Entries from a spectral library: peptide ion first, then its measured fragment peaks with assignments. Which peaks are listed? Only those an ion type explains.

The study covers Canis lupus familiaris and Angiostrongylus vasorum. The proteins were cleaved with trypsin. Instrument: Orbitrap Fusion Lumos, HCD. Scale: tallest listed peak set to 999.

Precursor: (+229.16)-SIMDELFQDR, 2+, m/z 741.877
120.080 203 F immonium
158.092 120 y1-NH3
175.118 921 y1
230.170 705 whole tag
245.077 69 internal-DE
273.119 107 y2-NH3
276.134 87 internal-FQ
289.207 158 a1
290.145 72 y2
317.202 476 b1
358.159 52 internal-DEL
376.117 60 internal-MDE
391.161 58 internal-FQD
401.178 106 y3-NH3
402.290 156 a2
418.203 103 y3
430.285 260 b2
489.201 54 internal-IMDE
533.331 53 a3
548.246 106 y4-NH3
561.326 123 b3
565.271 88 y4
676.353 750 b4
678.356 305 y5
732.872 49 precursor-H2O²⁺
777.401 192 a5
787.380 45 b5-H2O
789.387 46 y6-H2O
805.395 999 b5
807.398 693 y6
890.482 107 a6
918.479 502 b6
922.424 172 y7
1037.554 70 a7
1053.465 262 y8
1065.547 222 b7
1166.550 220 y9
1193.608 61 b8
Conf.: 99%

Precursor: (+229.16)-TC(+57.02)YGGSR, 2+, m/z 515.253
158.092 413 y1-NH3
175.118 750 y1
230.169 688 whole tag
491.248 628 b2
699.287 528 y6
711.332 999 b4
768.350 803 b5
855.385 571 b6
Conf.: 95%